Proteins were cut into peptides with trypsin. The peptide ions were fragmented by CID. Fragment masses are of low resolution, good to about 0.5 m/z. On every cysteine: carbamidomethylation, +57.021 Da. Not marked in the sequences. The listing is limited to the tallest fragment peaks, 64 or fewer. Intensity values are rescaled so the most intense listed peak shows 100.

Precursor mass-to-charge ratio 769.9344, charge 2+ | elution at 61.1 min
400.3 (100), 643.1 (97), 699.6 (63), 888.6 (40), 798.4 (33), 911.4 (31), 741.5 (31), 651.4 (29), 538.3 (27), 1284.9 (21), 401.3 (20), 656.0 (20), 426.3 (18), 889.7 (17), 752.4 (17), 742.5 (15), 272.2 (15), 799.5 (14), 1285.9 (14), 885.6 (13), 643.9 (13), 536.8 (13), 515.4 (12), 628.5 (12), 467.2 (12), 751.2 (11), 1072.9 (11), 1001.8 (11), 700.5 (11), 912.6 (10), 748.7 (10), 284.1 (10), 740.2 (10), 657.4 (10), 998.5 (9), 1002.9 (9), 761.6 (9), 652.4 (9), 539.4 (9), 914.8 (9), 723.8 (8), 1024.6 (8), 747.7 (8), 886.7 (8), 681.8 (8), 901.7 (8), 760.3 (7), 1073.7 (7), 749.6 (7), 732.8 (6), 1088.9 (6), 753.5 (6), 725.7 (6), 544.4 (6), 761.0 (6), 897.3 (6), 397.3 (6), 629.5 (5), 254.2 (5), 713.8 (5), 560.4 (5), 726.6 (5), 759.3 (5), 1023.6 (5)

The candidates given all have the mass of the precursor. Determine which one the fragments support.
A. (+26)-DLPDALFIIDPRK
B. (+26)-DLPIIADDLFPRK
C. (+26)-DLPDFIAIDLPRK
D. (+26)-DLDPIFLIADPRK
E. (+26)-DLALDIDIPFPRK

A: (+26)-DLPDALFIIDPRK. b and y ions with a match: 17 for A, 5 for B, 11 for C, 9 for D and 5 for E.

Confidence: high
Assignments: 400.3 -> y3 | 401.3 -> y3 iso1 | 467.2 -> b4 | 515.4 -> y4 | 536.8 -> y9 2+ | 538.3 -> b5 | 539.4 -> b5 iso1 | 628.5 -> y5 | 629.5 -> y5 iso1 | 643.1 -> y11 2+ | 651.4 -> b6 | 652.4 -> b6 iso1 | 699.6 -> y12 2+ | 741.5 -> y6 | 742.5 -> y6 iso1 | 761.0 -> parent-H2O 2+ | 798.4 -> b7 | 799.5 -> b7 iso1 | 888.6 -> y7 | 889.7 -> y7 iso1 | 911.4 -> b8 | 912.6 -> b8 iso1 | 1001.8 -> y8 | 1024.6 -> b9 | 1072.9 -> y9 | 1073.7 -> y9 iso1 | 1284.9 -> y11 | 1285.9 -> y11 iso1